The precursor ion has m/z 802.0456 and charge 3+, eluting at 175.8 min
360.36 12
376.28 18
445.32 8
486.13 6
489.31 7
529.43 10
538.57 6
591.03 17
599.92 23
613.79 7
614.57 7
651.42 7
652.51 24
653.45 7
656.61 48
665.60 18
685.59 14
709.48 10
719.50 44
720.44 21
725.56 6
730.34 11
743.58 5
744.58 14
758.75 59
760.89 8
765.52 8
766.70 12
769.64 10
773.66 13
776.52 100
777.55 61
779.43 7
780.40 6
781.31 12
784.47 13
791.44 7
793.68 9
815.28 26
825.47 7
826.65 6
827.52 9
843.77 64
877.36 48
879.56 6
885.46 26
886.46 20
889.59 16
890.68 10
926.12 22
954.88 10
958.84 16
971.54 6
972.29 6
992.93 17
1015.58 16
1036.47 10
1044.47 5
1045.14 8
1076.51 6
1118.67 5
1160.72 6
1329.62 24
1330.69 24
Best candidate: (+229.16)-YTC(+57.02)AC(+57.02)PDTMWLGPDMK(+229.16) [90%]
Modifications: a TMT 6/10/11-plex tag on the N-terminus, carbamidomethylation on C3, carbamidomethylation on C5 and a TMT 6/10/11-plex tag on K16
Calculated mass: 2403.1137 Da
Precursor error: +0.5 ppm
Backbone bonds with an ion: 8 of 15
Organism: Homo sapiens
Fragment ions:
y(1): 376.28
y(4): 719.50
y(4)^2: 360.36
y(5): 776.52
y(6): 889.59
y(6)^2: 445.32
y(7)^2: 538.57
b(4): 725.56
b(5): 885.46
b(8)^2: 599.92
b(9): 1329.62
b(9)^2: 665.60
b(10)^2: 758.75
b(11)^2: 815.28
b(12)^2: 843.77
y(2)-H2O: 489.31
b(8)-H2O^2: 591.03
b(9)-H2O^2: 656.61
y(4)+i: 720.44
y(5)+i: 777.55
y(6)+i: 890.68
b(9)+i: 1330.69

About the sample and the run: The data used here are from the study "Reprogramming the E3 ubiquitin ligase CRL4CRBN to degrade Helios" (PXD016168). The origin of the sample is Homo sapiens. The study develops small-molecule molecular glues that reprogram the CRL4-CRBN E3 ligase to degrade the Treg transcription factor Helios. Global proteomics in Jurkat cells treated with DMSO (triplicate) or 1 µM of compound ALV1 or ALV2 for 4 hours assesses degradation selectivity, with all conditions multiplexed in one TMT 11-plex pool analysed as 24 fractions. Conditions of this sample: run type: fraction series; strain: Jurkat; material: cells; health: T-cell acute lymphoblastic leukemia cell line; time: 4 hours; tmt channels: vehicle (DMSO) x3, ALV1 1 µM, ALV2 1 µM; fraction: 13. The sample was digested using trypsin. Note that the data were acquired on Orbitrap Fusion Lumos with CID fragmentation. Fragment tolerance: 0.5 m/z.